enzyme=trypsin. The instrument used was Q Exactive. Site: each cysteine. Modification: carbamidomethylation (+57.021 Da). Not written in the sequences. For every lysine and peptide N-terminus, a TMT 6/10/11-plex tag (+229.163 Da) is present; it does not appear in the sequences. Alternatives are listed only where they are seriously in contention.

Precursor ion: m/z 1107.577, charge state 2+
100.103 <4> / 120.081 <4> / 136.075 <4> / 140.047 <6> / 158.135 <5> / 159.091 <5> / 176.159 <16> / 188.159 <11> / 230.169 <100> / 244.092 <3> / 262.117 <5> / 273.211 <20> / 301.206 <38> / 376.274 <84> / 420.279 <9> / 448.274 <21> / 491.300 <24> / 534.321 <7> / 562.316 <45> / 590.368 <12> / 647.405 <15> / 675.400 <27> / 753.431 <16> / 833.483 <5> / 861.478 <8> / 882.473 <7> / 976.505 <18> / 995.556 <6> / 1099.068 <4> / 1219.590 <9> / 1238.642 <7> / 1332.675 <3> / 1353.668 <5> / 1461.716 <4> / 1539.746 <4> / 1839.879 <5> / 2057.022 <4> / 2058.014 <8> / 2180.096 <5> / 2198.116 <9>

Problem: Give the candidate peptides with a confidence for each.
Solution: AFNLWDNELEYVDK
Match confidence: 99%

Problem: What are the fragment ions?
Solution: 120.081 imm(F) | 136.075 imm(Y) | 159.091 imm(W) | 230.169 intact tag | 244.092 NE internal | 262.117 FN internal | 273.211 a1 | 301.206 b1 | 376.274 y1 | 420.279 a2 | 448.274 b2 | 491.300 y2 | 534.321 a3 | 562.316 b3 | 590.368 y3 | 647.405 a4 | 675.400 b4 | 753.431 y4 | 833.483 a5 | 861.478 b5 | 882.473 y5 | 976.505 b6 | 995.556 y6 | 1099.068 precursor-NH3++ | 1219.590 b8 | 1238.642 y8 | 1332.675 b9 | 1353.668 y9 | 1461.716 b10 | 1539.746 y10